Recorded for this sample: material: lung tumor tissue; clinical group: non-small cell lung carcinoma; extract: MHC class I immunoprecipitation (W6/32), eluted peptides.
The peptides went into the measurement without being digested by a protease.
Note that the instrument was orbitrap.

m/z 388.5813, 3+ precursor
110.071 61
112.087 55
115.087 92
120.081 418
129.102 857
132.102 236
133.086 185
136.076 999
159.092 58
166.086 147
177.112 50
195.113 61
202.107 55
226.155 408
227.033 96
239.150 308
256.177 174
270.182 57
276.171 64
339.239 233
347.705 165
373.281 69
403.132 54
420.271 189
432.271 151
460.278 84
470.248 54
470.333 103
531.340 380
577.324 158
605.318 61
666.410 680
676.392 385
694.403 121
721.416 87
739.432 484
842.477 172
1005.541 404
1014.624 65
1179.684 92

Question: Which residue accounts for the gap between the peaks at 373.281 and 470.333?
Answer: Gap: 97.052 | Match: proline (P) | Residue mass: 97.053

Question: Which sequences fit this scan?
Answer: VRFKYPKLI, 0.99

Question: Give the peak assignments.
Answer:
immonium Y	136.08
a5	666.41
b2-NH3^2+	120.08
internal-PK	226.16
b5-H2O	676.39
b4	531.34
b2-NH3	239.15
y1	132.10
internal-PKL	339.24
b2	256.18
b5^2+	347.71
internal-RFK	432.27
b5	694.40
y4	470.33
b7^2+	460.28
y3	373.28
b8-H2O	1014.62
internal-FK	276.17
immonium R-NH3	112.09

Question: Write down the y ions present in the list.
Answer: y1, y3 and y4.

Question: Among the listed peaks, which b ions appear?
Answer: b2, b4, b5 and b7.